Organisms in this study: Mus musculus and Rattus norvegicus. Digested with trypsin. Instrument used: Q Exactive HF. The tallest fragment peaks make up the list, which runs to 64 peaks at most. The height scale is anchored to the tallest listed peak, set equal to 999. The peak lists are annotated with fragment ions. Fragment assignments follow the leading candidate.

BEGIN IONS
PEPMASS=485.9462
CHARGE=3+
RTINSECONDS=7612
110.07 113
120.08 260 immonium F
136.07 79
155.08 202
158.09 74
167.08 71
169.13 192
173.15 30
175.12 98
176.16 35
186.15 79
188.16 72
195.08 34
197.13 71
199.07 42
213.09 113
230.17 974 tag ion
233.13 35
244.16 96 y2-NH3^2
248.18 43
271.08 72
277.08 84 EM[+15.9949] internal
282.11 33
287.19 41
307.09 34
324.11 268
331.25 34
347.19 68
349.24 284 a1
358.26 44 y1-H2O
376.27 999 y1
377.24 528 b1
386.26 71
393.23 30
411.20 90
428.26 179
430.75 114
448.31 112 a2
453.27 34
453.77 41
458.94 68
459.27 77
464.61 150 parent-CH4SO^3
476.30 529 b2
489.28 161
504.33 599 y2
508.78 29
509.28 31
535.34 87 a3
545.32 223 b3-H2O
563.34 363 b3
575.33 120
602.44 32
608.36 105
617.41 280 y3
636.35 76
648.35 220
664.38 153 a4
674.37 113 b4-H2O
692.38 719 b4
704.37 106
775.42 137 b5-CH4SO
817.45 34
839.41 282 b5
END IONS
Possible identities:
* [+229.1629]-FVSEM[+15.9949]LQK[+229.1629], probability 0.99
Elemental formula: C60[13C]8H112N12[15N]2O18S; Monoisotopic mass: 1454.8209 Da; Matched intensity: 66%; Cleavages seen: 7 of 7; Residues whose order the peaks leave open: none